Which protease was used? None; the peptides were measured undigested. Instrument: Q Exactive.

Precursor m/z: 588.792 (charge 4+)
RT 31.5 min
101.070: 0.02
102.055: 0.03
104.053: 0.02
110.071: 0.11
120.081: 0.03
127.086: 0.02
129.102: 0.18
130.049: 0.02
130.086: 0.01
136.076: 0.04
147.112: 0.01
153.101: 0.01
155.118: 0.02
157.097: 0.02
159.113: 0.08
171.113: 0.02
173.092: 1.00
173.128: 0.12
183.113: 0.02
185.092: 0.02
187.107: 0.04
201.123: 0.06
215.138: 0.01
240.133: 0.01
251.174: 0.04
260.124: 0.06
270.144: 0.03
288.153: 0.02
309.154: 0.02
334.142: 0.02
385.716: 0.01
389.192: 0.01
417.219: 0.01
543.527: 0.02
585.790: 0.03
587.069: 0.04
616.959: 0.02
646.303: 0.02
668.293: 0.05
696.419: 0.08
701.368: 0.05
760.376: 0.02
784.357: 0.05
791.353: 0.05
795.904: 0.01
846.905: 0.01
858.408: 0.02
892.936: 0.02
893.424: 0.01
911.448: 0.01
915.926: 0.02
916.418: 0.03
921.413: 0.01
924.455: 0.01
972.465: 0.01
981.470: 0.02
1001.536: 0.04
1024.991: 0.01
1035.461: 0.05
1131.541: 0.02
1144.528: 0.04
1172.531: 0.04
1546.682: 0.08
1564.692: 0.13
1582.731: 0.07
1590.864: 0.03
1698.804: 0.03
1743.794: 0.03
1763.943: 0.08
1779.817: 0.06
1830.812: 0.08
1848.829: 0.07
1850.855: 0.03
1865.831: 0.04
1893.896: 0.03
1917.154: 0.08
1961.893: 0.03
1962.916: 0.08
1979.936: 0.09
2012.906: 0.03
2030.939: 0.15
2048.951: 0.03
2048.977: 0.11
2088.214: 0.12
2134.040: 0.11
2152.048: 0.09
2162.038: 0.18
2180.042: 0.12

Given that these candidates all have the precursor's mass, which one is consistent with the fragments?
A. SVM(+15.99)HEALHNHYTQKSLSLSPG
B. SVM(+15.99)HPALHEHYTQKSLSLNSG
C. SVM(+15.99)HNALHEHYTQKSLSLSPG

Candidate A. Matches (b and y ions) = 14 for A, 4 for B and 12 for C.

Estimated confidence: high
Matched peaks:
imm Q 101.07
imm E 102.06
imm M 104.05
imm H 110.07
imm Y 136.08
int SP-CO 157.10
a2 159.11
y2 173.09
int SL-CO 173.13
int SL-H2O 183.11
int SP 185.09
b2 187.11
int SL 201.12
y3 260.12
b3-CH4SO 270.14
int SLS 288.15
b3 334.14
b11++ 668.29
b7 784.36
b14++ 846.91
a8 893.42
b8 921.41
b17-H2O++ 981.47
b9 1035.46
a10 1144.53
b10 1172.53
b13-H2O 1546.68
b13 1564.69
b15 1779.82
b17-NH3 1962.92
b17 1979.94
a19 2152.05
b19-H2O 2162.04
b19 2180.04